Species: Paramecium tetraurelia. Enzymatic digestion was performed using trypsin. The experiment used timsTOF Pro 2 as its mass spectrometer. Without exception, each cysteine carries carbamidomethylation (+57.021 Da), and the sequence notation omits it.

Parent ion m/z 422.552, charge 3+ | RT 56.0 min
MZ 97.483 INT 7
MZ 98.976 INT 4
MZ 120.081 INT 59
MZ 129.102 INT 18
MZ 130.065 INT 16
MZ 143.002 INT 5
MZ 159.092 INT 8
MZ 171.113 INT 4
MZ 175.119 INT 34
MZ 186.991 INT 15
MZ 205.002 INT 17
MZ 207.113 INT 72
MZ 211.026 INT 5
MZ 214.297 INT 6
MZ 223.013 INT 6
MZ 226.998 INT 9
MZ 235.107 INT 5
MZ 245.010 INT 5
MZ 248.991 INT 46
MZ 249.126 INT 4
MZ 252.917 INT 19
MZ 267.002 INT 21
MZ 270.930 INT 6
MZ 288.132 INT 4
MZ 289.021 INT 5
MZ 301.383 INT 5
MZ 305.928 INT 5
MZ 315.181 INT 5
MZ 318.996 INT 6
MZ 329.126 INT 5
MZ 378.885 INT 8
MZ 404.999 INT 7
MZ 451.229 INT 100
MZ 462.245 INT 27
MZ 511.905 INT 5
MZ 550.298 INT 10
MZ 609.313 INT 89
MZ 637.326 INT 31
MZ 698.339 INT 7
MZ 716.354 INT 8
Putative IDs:
1. KWWQSVFER (99%)
PTMs: none
Elemental formula: C61H84N16O14
Share of listed intensity explained: 37%
Bond coverage: 5 of 8
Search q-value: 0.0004
Protein match: PiggyBac transposable element-derived protein domain-containing protein (GSPATT00016627001, A0DFJ7)
Precursor neutral mass: 1264.634 Da
Order not shown by the fragments: K1-W2, W3-Q4, F7-E8
Fragment annotation: y3 = 451.229, Imm-F = 120.081, y1 = 175.119, y5 = 637.326, y4 = 550.298, Imm-W = 159.092, b5 = 716.354, b5-H2O = 698.339, b2 = 315.181